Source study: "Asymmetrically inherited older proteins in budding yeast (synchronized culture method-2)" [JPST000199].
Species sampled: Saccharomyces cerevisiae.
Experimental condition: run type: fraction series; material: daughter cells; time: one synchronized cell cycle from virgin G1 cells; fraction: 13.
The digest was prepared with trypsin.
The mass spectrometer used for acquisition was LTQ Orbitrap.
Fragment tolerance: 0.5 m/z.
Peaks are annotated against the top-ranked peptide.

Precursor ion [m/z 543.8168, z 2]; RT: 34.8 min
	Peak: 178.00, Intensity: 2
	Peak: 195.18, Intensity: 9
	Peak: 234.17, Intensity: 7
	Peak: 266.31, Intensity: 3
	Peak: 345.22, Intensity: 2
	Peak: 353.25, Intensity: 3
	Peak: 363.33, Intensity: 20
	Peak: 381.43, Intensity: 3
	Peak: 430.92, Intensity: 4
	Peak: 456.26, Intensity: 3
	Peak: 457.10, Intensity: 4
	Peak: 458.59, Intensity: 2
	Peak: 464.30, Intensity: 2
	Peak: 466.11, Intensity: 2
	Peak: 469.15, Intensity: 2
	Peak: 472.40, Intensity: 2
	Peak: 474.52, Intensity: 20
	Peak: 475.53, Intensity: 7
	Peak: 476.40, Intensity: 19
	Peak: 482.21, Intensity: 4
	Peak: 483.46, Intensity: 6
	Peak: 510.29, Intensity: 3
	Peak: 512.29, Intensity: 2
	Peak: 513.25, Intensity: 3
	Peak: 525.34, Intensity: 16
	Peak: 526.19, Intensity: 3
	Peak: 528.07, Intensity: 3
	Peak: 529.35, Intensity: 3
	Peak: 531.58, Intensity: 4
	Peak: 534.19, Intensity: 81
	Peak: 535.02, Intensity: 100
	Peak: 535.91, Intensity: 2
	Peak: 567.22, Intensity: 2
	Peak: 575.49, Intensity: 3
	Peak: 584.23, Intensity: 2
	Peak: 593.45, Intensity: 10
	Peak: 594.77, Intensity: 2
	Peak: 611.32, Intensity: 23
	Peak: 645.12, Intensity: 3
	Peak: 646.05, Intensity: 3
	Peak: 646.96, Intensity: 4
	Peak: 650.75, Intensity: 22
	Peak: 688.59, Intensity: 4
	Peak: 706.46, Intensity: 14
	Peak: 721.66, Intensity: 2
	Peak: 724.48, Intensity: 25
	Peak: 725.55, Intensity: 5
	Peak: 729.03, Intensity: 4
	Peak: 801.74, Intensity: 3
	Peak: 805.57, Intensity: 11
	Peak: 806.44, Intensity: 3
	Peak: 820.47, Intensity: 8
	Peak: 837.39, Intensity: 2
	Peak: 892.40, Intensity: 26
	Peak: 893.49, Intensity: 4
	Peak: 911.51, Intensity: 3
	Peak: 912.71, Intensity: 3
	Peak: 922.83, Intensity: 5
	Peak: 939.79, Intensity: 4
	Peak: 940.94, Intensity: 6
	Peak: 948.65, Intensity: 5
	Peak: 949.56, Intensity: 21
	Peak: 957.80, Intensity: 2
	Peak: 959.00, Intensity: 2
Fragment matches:
195.18 b2+
266.31 y2+
353.25 a4+
363.33 y3+
464.30 b5-H2O+
476.40 y4+
482.21 b5+
535.02 prec-H2O++
593.45 b6-H2O+
611.32 b6+
706.46 y6+
724.48 b7+
725.55 b7+ isotope
805.57 y7+
806.44 y7+ isotope
892.40 y8+
893.49 y8+ isotope
949.56 y9+
Assignment: HGSVTEIPLK[Label:13C(6)]
ID confidence: confident, 99%
Chemical formula: C42[13C]6H81N13O15
Monoisotopic mass: 1085.6176 Da
Bond coverage: 8 of 9
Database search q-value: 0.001
From protein: Nucleoporin POM152 (POM152, P39685)
Organism: Saccharomyces cerevisiae
Order not fixed by the main ion series: L9-K10